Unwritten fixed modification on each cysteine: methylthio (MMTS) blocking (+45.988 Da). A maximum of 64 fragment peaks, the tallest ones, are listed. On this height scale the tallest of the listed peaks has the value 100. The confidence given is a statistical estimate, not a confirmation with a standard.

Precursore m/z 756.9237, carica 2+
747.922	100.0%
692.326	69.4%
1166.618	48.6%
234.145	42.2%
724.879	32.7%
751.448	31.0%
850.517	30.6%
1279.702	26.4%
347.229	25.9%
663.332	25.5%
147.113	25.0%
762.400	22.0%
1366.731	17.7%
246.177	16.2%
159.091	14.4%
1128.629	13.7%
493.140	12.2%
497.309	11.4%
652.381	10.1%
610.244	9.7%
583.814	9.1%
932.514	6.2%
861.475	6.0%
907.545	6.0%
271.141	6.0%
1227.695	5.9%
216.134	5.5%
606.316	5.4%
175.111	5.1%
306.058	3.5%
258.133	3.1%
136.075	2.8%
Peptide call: ERVPVAVVGGSDLSK
Reliability: 99%
Formula: C65H113N19O22 | Monoisotopic mass: 1511.8308 Da | Source protein: Phosphomannomutase (HPBE_LOCUS512, A0A183F2X4) | Location: 34-48 | Protein's organism: Heligmosomoides polygyrus | Neutral mass: 1511.833 Da | Residues the ladder does not order: E1-R2, P4-V5, G10-D12
Marked peaks:
747.922	100.0% (p-H2O++)
692.326	69.4% (?)
1166.618	48.6% (b12+)
234.145	42.2% (y2+)
724.879	32.7% (?)
751.448	31.0% (b7+)
850.517	30.6% (b8+)
1279.702	26.4% (b13+)
347.229	25.9% (y3+)
663.332	25.5% (y7+)
147.113	25.0% (y1+)
762.400	22.0% (y8+)
1366.731	17.7% (b14+)
246.177	16.2% (?)
159.091	14.4% (?)
1128.629	13.7% (y12+)
493.140	12.2% (?)
497.309	11.4% (?)
652.381	10.1% (b6+)
610.244	9.7% (?)
583.814	9.1% (b12++)
932.514	6.2% (y10+)
861.475	6.0% (y9+)
907.545	6.0% (b9+)
271.141	6.0% (?)
1227.695	5.9% (y13+)
216.134	5.5% (y2-H2O+)
606.316	5.4% (y6+)
175.111	5.1% (?)
306.058	3.5% (?)
258.133	3.1% (?)
136.075	2.8% (?)

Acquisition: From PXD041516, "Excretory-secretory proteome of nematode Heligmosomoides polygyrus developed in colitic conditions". The origin of the sample is Heligmosomoides polygyrus bakeri. Recorded for this sample: material: excretory-secretory products; time: L4 stage (6 days post infection). Proteins were proteolysed with trypsin. Data acquired on LTQ Orbitrap Elite.